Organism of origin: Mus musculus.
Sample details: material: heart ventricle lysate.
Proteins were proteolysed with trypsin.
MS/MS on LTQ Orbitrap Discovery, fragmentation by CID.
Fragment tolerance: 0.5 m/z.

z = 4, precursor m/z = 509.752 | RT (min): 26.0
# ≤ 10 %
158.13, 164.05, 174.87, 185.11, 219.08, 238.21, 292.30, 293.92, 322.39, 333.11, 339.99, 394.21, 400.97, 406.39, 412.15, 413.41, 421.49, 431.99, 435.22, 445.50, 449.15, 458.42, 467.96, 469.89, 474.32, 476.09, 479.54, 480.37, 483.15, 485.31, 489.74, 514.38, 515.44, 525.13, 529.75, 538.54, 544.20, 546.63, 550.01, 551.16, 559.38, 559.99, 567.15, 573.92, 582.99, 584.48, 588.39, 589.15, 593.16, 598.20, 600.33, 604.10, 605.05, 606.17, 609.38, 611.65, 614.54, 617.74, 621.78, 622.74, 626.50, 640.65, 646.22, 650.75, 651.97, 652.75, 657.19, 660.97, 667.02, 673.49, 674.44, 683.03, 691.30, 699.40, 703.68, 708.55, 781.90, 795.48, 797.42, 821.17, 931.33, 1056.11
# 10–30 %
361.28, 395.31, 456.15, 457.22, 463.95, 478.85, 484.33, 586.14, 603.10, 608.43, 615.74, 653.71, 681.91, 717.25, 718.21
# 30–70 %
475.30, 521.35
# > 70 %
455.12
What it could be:
#1 [Carbamidomethyl]-HLTSRHPEAEM[Oxidation]AQNSVR, uncertain, 50%
#2 HLTSRHPEAE[Carbamidomethyl]M[Oxidation]AQNSVR, outside chance, 10%
#3 H[Carbamidomethyl]LTSRHPEAEM[Oxidation]AQNSVR, outside chance, 10%
#4 HLTSRH[Carbamidomethyl]PEAEM[Oxidation]AQNSVR, outside chance, 10%
#5 other, outside chance, 20%
Observed mass: 2034.979 Da
Matched peaks, taking the likeliest candidate:
y3+: 361.28
y4+: 475.30
y6+: 674.44
b6++: 395.31
b10++: 608.43
b11++: 681.91
b11+++: 455.12
b12++: 717.25
b12+++: 478.85
b13+++: 521.35